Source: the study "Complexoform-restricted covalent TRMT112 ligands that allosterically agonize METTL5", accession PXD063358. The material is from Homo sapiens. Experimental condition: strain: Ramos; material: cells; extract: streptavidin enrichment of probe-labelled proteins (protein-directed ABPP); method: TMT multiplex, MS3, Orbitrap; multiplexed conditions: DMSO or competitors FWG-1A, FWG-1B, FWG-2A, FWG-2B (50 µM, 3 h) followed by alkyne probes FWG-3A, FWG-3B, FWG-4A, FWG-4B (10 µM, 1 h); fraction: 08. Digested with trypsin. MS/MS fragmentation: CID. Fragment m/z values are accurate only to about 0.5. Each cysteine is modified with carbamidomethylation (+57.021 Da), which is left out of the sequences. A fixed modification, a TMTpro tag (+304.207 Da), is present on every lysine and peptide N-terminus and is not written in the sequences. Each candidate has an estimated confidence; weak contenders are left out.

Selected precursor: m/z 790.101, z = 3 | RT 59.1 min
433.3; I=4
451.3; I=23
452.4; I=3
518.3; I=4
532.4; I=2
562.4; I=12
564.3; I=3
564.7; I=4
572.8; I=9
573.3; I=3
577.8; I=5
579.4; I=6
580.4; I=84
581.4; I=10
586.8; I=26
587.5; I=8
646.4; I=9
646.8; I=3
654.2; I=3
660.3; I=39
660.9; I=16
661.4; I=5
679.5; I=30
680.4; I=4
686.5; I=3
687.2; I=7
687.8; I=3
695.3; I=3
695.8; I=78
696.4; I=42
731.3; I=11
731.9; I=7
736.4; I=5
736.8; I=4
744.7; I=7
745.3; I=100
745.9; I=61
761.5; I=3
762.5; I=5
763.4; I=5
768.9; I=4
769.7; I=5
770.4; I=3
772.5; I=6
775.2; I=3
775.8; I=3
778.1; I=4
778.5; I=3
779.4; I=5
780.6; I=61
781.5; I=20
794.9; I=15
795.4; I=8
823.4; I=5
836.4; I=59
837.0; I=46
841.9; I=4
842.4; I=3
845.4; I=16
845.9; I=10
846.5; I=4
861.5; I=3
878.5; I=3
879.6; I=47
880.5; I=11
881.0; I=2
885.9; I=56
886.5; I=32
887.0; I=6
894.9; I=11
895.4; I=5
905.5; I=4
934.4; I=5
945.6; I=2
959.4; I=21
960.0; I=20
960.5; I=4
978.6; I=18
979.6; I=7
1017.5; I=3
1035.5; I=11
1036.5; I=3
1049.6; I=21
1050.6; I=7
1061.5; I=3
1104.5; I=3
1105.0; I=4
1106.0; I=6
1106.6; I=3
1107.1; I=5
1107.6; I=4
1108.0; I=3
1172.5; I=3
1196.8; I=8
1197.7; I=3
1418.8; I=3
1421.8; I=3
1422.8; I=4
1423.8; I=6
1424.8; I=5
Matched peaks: [(451.3, "y_1"), (452.4, "y_1 M+1"), (532.4, "b_2"), (562.4, "y_2-H2O"), (580.4, "y_2"), (581.4, "y_2 M+1"), (586.8, "b_8++"), (646.4, "y_15+++"), (660.3, "b_9++"), (679.5, "y_3"), (680.4, "y_3 M+1"), (695.8, "b_10++"), (745.3, "b_11++"), (762.5, "y_4-H2O"), (763.4, "b_4"), (780.6, "y_4"), (781.5, "y_4 M+1"), (795.4, "b_12++"), (836.4, "b_13-H2O++"), (845.4, "b_13++"), (861.5, "y_5-H2O"), (879.6, "y_5"), (880.5, "y_5 M+1"), (885.9, "b_14-H2O++"), (894.9, "b_14++"), (934.4, "b_6"), (959.4, "b_15++ or y_15-H2O++"), (978.6, "y_6"), (979.6, "y_6 M+1"), (1017.5, "b_7-H2O"), (1035.5, "b_7"), (1036.5, "b_7 M+1"), (1049.6, "y_7"), (1050.6, "y_7 M+1"), (1172.5, "b_8"), (1196.8, "y_8"), (1197.7, "y_8 M+1")]
Ranking:
1) QVCAGNTHFAVVTVEK 99%
Theoretical neutral mass: 2367.2866 Da | Share of listed intensity explained: 64% | Protein: Serine/threonine-protein kinase Nek9 (NEK9, Q8TD19) | Protein's organism: Homo sapiens | Order taken from the database: C3-A4, G5-N6